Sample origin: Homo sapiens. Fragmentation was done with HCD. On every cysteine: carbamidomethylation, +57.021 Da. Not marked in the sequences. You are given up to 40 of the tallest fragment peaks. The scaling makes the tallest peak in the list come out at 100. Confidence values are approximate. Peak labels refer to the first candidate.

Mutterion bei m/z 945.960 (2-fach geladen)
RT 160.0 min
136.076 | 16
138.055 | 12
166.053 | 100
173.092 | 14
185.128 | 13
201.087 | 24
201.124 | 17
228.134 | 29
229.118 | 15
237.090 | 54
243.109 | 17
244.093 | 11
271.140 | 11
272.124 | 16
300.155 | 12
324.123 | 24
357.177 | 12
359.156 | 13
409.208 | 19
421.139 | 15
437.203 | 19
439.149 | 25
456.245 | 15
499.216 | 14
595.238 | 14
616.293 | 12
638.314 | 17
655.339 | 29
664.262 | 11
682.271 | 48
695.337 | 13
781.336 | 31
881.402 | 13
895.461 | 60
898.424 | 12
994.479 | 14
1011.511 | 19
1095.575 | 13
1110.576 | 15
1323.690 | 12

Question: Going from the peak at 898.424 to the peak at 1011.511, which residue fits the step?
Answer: Observed 113.087, residue mass 113.084, matched to leucine or isoleucine (L/I).

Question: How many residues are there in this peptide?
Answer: It contains 19 residues.

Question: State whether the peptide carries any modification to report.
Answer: Yes, it carries oxidation on M19.

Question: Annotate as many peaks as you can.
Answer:
166.053,y_1
237.090,y_2
682.271,y_7
781.336,y_8
228.134,VQ internal
655.339,b_6
439.149,y_4
201.087,b_2
324.123,y_3
1011.511,b_10
201.124,EV-CO internal
638.314,b_6-NH3
243.109,QN internal
272.124,GVD internal
1110.576,b_11
421.139,y_4-H2O
229.118,EV internal
994.479,b_10-NH3
173.092,a_2
595.238,y_6
359.156,SGVD internal
881.402,b_9-NH3
695.337,b_7-NH3
300.155,b_3
357.177,EVQ internal
898.424,b_9
244.093,GGE internal
664.262,y_7-H2O

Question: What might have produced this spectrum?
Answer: AEVQNLGGELVVSGVDSAM(ox) [0.99]

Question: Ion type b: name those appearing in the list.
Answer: b2, b3, b6, b9, b10 and b11.

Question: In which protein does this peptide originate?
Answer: Catenin alpha-1 (CTNNA1, P35221), residues 798 to 816.

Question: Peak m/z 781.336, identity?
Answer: Ion: y_8. m/z: 781.336. Corresponds to the last 8 residues (VSGVDSAM), charge 1+.

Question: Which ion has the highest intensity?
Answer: m/z: 166.053 | Ion: y_1 | Description: the last residue (M), charge 1+